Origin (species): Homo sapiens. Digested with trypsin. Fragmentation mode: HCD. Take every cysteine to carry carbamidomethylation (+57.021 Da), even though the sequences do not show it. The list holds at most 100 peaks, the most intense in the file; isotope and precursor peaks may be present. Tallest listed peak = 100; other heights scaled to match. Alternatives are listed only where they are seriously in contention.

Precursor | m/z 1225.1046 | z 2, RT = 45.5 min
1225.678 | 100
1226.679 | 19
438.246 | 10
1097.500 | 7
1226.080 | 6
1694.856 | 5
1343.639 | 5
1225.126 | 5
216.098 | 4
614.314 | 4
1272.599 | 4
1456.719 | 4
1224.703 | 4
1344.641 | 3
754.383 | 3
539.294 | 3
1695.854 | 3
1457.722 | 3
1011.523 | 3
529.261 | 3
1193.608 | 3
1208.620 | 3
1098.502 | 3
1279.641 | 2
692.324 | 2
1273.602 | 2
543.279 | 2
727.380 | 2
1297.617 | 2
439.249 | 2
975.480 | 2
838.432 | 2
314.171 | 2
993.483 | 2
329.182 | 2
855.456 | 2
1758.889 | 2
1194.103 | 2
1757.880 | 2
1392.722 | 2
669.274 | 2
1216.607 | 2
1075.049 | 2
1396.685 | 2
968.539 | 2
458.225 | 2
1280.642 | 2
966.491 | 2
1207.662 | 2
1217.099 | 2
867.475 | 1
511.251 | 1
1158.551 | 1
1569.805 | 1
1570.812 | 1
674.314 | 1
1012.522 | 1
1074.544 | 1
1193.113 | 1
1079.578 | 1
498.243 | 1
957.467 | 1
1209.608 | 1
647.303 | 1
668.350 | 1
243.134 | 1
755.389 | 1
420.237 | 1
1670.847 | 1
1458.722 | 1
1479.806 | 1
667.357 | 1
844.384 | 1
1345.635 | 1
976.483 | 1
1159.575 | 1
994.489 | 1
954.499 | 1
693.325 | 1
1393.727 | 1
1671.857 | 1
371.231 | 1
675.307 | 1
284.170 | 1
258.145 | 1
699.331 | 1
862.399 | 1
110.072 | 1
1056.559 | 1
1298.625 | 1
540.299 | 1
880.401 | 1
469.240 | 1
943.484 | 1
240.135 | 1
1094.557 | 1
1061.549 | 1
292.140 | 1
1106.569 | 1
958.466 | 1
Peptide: SQLEAYSTLLANM[Oxidation]GSLSQTPGHK (confidence 0.99)
Mods: oxidation on M13
Molecular formula: C104H169N29O37S
Theoretical neutral mass: 2448.1955 Da
Precursor error: -0.3 ppm
Matched intensity: 35%
Cleavages seen: 19 of 22
Protein's organism: Homo sapiens
Residues whose order the peaks leave open: S1-Q2, P20-G21, H22-K23
Assignments: y4 438.25, y13 1343.64, b2 216.10, y12 1272.60, y14 1456.72, y13 M+1 1344.64, y7 754.38, y5 539.29, y14 M+1 1457.72, y10 1011.52, b5 529.26, precursor-CH4SO++ M+1 1193.61, y13-CH4SO 1279.64, b6 692.32, y12 M+1 1273.60, y4 M+1 439.25, b9-H2O 975.48, internal-LEA 314.17, b9 993.48, b3 329.18, y17 M+1 1758.89, precursor-CH4SO++ M+2 1194.10, y17 1757.88, y14-CH4SO 1392.72, b4 458.23, y13-CH4SO M+1 1280.64, y8 867.48, b5-H2O 511.25, y11 1158.55, y15 1569.81, y15 M+1 1570.81, b6-H2O 674.31, y10 M+1 1012.52, precursor-CH4SO++ 1193.11, internal-LE 243.13, y7 M+1 755.39, y4-H2O 420.24, y16 1670.85, y14 M+2 1458.72, y6 667.36, y13 M+2 1345.64, b9-H2O M+1 976.48, b9 M+1 994.49, y9 954.50, b6 M+1 693.33, y14-CH4SO M+1 1393.73, y16 M+1 1671.86, y2 284.17, internal-GSL 258.15, b8-H2O 862.40, imm. H 110.07, y5 M+1 540.30, b8 880.40, internal-GSL-H2O 240.14, y11-CH4SO 1094.56, internal-PGH 292.14, b10 1106.57